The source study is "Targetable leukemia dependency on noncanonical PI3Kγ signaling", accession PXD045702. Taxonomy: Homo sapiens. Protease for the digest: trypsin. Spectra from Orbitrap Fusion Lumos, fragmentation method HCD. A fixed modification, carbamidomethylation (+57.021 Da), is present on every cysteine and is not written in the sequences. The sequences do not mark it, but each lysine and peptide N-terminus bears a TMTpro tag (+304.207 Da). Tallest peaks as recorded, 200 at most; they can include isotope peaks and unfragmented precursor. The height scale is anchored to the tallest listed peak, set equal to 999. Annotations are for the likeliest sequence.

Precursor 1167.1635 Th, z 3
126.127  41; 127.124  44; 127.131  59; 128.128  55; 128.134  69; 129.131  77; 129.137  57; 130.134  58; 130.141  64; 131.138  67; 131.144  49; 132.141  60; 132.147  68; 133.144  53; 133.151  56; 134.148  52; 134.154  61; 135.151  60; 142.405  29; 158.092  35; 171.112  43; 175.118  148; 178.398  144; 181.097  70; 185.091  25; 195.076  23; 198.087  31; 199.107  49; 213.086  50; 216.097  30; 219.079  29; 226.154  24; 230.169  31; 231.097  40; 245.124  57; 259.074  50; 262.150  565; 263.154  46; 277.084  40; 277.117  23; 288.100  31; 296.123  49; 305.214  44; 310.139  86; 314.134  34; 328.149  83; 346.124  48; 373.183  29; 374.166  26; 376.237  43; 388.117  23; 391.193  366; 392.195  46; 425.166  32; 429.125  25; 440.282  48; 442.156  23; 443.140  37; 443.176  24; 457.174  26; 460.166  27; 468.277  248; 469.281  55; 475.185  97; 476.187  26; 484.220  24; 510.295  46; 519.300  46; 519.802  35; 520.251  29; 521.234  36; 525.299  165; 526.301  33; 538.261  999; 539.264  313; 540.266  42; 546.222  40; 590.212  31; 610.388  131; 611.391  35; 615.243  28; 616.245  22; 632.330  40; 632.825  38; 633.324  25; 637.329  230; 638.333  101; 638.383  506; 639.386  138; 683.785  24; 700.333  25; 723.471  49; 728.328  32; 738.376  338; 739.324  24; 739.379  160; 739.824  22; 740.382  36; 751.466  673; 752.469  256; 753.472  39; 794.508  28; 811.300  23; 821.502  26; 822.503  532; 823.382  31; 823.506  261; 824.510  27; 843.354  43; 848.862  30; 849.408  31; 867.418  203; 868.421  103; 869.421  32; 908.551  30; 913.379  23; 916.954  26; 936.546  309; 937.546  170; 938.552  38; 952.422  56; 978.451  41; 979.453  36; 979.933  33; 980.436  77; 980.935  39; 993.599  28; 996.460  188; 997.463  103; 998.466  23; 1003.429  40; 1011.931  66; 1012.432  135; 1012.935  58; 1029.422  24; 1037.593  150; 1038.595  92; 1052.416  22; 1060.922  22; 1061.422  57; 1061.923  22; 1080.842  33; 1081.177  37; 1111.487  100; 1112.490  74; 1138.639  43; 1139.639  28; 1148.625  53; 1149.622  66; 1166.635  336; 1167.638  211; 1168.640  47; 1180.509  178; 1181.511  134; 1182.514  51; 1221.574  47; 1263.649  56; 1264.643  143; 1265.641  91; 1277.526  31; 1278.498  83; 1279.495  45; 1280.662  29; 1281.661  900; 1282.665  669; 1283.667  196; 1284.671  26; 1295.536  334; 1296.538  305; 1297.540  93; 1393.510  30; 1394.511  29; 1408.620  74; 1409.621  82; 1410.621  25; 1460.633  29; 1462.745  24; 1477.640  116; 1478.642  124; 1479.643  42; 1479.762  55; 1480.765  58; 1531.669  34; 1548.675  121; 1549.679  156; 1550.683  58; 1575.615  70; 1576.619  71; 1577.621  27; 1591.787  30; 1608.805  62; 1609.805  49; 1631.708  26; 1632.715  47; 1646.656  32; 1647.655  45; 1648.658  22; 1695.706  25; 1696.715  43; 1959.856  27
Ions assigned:
mz,ion
175.118,y1 +R
262.150,y2 +S
391.193,y3 +E
538.261,y4 +F
637.329,y5 +V
738.376,y6 +T
867.418,y7 +E
996.460,y8 +E
1111.487,y9 +D
1393.510,y11 +DS(+79.97)
468.277,b1 +Y
525.299,b2 +G
638.383,b3 +L
751.466,b4 +L
822.503,b5 +A
936.546,b6 +N
1037.593,b7 +T
1281.661,b9 +ED
1479.762,b11 +PT
1608.805,b12 +E
158.092,y1-NH3
245.124,y2-NH3
373.183,y3-H2O
374.166,y3-NH3
520.251,y4-H2O
521.234,y4-NH3
849.408,y7-H2O
978.451,y8-H2O
1180.509,y10-H3PO4
1295.536,y11-H3PO4
1408.620,y12-H3PO4
1575.615,y13-H3PO4
1646.656,y14-H3PO4
1060.922,y18-H3PO4²⁺
1148.625,b8-H2O
1263.649,b9-H2O
1264.643,b9-NH3
1462.745,b11-NH3
1591.787,b12-NH3
440.282,a1
610.388,a3
723.471,a4
794.508,a5
908.551,a6
171.112,int. GL
181.097,int. PT-H2O
185.091,int. DP-CO
198.087,int. NT-H2O
199.107,int. PT
213.086,int. DP
216.097,int. NT
219.079,int. M(+15.99)A
231.097,int. TE
259.074,int. EM(+15.99)-H2O
277.084,int. EM(+15.99)
277.117,int. FE
296.123,int. DPT-H2O
310.139,int. PTE-H2O
314.134,int. DPT
328.149,int. PTE
346.124,int. TED
443.176,int. TEDP
460.166,int. NTED
475.185,int. PTEM(+15.99)
546.222,int. PTEM(+15.99)A
305.214,whole tag
126.127,reporter ion
127.124,reporter ion
127.131,reporter ion
128.128,reporter ion
128.134,reporter ion
129.131,reporter ion
129.137,reporter ion
130.134,reporter ion
130.141,reporter ion
131.138,reporter ion
131.144,reporter ion
132.141,reporter ion
132.147,reporter ion
133.144,reporter ion
133.151,reporter ion
134.148,reporter ion
134.154,reporter ion
135.151,reporter ion
263.154,y2 13C
392.195,y3 13C
469.281,b1 13C
476.187,int. PTEM(+15.99) 13C
526.301,b2 13C
539.264,y4 13C
540.266,y4 13C2
611.391,a3 13C
638.333,y5 13C
639.386,b3 13C
739.379,y6 13C
740.382,y6 13C2
752.469,b4 13C
753.472,b4 13C2
823.506,b5 13C
824.510,b5 13C2
868.421,y7 13C
869.421,y7 13C2
937.546,b6 13C
938.552,b6 13C2
979.453,y8-H2O 13C
997.463,y8 13C
998.466,y8 13C2
1038.595,b7 13C
1112.490,y9 13C
1149.622,b8-H2O 13C
1181.511,y10-H3PO4 13C
1182.514,y10-H3PO4 13C2
1265.641,b9-NH3 13C
1282.665,b9 13C
1283.667,b9 13C2
1284.671,b9 13C3
1296.538,y11-H3PO4 13C
1297.540,y11-H3PO4 13C2
1394.511,y11 13C
1409.621,y12-H3PO4 13C
1410.621,y12-H3PO4 13C2
1480.765,b11 13C
1576.619,y13-H3PO4 13C
1577.621,y13-H3PO4 13C2
1609.805,b12 13C
1647.655,y14-H3PO4 13C
1648.658,y14-H3PO4 13C2
Sequence: YGLLANTEDPTEM(+15.99)AS(+79.97)LDS(+79.97)DEETVFESR
Reliability: 99%
Modified residues: oxidation on M13, phosphorylation on S15 and phosphorylation on S18
Molecular formula: C135[13C]7H222N32[15N]2O62P2S
Precursor mass error: +1.5 ppm
Explained intensity: 80%
Bonds covered: 20 of 26
Source protein: Protein FAM174C (FAM174C, Q9BVV8)
Residues: 103-129
Species: Homo sapiens